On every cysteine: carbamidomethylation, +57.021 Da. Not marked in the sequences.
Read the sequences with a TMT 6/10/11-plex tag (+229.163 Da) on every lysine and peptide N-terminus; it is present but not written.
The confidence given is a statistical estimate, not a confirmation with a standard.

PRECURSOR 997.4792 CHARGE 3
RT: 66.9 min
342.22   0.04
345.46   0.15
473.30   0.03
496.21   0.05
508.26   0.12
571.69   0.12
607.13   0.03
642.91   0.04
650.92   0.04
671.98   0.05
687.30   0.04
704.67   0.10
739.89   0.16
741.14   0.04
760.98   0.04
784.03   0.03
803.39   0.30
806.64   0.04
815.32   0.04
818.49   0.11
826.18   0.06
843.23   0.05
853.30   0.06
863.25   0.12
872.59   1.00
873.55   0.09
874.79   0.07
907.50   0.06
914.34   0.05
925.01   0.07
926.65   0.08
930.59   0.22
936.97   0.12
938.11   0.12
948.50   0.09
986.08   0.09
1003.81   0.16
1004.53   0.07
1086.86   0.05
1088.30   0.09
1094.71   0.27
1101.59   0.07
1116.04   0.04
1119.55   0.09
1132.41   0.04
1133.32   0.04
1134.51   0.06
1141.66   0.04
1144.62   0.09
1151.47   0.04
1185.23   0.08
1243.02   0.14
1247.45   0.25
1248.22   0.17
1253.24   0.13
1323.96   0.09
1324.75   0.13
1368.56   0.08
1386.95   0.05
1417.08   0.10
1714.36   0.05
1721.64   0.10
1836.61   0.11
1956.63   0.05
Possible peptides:
1) DYPVVSIEDPFDQDDWGAWQK, carrying a sodium ion in place of a proton (+21.982 Da) at an undetermined site | very likely
Source protein: Alpha-enolase (ENO1, P06733) | Residues: 286-306 | Protein's organism: Homo sapiens | Precursor neutral mass: 2989.416 Da
Fragment ions: {"b2": 508.26, "y7 2+": 571.69, "b5": 803.39, "y5": 818.49, "y12 2+": 872.59, "b7": 1003.81, "y6": 1004.53, "b16 2+": 1086.86, "y16 2+": 1094.71, "y7": 1141.66, "b9": 1247.45, "y20 2+": 1323.96}

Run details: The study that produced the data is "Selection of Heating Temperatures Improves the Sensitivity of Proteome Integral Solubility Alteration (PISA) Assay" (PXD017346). The sample comes from Homo sapiens. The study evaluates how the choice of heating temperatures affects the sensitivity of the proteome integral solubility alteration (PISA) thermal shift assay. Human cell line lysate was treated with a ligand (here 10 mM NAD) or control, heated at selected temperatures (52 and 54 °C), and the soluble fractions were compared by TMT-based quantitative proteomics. Recorded for this sample: material: cell line lysate. enzyme=trypsin. Spectra from Orbitrap Fusion, fragmentation method CID. The fragment scans are low resolution (about ±0.5 m/z).